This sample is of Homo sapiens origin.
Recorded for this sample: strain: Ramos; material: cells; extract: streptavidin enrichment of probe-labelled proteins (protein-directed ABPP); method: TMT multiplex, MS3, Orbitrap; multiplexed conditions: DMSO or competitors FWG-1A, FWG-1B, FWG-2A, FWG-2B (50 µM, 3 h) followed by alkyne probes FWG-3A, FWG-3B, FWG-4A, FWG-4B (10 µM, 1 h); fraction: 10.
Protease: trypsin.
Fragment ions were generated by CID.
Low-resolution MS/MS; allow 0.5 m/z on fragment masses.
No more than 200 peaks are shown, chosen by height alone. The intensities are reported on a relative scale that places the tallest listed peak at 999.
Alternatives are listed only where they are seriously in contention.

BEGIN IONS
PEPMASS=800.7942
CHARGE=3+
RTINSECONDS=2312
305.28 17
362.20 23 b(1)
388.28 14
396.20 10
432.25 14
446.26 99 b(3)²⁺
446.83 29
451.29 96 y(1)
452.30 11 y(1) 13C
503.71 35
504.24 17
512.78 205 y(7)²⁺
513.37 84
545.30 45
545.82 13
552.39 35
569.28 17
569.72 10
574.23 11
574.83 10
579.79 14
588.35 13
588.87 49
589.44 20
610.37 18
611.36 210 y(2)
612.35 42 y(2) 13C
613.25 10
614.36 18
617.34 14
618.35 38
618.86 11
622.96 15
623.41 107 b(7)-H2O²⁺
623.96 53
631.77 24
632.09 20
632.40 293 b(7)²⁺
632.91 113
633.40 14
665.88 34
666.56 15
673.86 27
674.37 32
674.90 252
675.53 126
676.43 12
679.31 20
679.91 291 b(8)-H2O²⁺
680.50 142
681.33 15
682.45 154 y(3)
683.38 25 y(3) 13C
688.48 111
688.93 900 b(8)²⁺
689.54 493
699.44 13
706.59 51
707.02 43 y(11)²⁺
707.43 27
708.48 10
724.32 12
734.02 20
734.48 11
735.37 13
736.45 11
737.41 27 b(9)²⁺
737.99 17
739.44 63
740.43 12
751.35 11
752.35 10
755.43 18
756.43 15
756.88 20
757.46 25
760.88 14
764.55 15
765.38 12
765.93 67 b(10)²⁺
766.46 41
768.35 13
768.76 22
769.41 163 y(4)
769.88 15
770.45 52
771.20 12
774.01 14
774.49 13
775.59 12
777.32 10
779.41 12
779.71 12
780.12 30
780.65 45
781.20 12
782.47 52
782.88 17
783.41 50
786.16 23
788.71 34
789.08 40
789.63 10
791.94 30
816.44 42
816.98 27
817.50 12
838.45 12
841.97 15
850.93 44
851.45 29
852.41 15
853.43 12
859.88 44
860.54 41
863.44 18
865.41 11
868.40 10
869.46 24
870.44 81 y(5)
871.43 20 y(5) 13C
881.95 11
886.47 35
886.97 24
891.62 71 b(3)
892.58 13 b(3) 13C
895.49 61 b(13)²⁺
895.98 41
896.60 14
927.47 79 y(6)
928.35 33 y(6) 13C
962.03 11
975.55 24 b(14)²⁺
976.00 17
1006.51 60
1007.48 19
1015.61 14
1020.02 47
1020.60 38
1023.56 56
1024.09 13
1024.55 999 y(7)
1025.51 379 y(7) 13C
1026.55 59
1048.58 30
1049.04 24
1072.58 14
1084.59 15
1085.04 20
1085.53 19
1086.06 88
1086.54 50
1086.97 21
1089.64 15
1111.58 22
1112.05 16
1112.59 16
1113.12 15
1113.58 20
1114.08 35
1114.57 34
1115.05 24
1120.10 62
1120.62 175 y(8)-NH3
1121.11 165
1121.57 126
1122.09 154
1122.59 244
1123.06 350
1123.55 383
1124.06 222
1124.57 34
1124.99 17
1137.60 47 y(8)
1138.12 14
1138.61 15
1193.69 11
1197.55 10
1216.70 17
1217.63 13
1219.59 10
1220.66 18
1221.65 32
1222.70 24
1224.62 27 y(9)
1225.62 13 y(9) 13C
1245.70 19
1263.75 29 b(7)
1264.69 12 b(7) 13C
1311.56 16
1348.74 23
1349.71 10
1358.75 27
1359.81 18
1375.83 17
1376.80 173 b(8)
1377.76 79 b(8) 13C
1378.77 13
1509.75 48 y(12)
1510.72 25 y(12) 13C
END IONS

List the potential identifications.
(tmtpro)-GPK(tmtpro)PTSSLPGTSAC(cam)K(tmtpro)
Posterior probability: 99%